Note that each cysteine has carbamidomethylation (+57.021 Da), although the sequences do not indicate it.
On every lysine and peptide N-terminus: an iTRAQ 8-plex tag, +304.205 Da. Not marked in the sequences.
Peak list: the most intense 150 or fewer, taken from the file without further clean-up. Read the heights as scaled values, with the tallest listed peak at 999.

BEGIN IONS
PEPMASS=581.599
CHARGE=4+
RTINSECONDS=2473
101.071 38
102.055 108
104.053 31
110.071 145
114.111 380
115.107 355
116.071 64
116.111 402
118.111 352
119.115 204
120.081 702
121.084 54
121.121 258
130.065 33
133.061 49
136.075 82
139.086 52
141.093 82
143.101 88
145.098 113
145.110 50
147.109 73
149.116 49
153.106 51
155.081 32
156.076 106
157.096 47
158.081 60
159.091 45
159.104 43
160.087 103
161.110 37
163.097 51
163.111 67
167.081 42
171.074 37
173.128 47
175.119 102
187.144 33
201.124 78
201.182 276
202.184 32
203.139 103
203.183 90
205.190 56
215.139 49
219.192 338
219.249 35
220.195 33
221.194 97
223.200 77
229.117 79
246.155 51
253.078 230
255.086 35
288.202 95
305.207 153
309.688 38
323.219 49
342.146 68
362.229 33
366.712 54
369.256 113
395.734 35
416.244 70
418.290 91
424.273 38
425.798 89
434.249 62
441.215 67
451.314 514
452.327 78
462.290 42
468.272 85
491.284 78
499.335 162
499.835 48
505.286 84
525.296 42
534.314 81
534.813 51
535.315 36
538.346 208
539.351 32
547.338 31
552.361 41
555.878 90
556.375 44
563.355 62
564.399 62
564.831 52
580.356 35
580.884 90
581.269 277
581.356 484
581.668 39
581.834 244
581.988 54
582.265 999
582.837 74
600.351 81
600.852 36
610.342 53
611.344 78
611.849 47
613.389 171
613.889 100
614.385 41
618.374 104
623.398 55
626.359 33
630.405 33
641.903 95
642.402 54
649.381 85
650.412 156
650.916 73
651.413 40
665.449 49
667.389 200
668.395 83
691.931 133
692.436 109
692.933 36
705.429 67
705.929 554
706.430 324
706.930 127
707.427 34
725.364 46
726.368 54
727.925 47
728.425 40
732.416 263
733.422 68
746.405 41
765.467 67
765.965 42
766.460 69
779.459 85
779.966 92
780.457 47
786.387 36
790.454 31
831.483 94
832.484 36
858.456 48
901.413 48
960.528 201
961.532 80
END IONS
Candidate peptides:
1. KLFIDGQFVESK (99%)
PTMs: only the fixed ones | Calculated mass: 2322.3715 Da | Share of listed intensity explained: 34% | Cleavages seen: 11 of 11 | Source protein: Probable methylmalonate-semialdehyde/malonate-semialdehyde dehydrogenase [acylating], mitochondrial (C7M84_007473, A0A423TC54) | Location: 66-77 | Organism: Penaeus vannamei | Observed mass: 2322.367 Da | Termini: one end was not made by the enzyme | Order not fixed by the main ion series: none
Ion assignments:
| m/z | ion |
|---|---|
| 101.071 | imm(Q) |
| 102.055 | imm(E) |
| 114.111 | reporter ion |
| 115.107 | reporter ion |
| 116.111 | reporter ion |
| 118.111 | reporter ion |
| 119.115 | reporter ion |
| 121.121 | reporter ion |
| 369.256 | b1^2+ |
| 425.798 | b2^2+ |
| 451.314 | y1 |
| 499.335 | b3^2+ |
| 499.835 | b3^2+ isotope |
| 538.346 | y2 |
| 539.351 | y2 isotope |
| 555.878 | b4^2+ |
| 556.375 | b4^2+ isotope |
| 613.389 | b5^2+ |
| 613.889 | b5^2+ isotope |
| 614.385 | b5^2+ 2nd isotope |
| 641.903 | b6^2+ |
| 642.402 | b6^2+ isotope |
| 649.381 | y3-H2O |
| 667.389 | y3 |
| 668.395 | y3 isotope |
| 705.929 | b7^2+ |
| 706.430 | b7^2+ isotope |
| 706.930 | b7^2+ 2nd isotope |
| 707.427 | b7^2+ 3rd isotope |
| 766.460 | y4 |
| 779.459 | b8^2+ |
| 779.966 | b8^2+ isotope |

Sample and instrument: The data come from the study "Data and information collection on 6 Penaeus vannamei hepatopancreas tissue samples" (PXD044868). The sample derives from Penaeus vannamei. Enzyme used for proteolysis: trypsin. What were the spectra measured on? Q Exactive HF.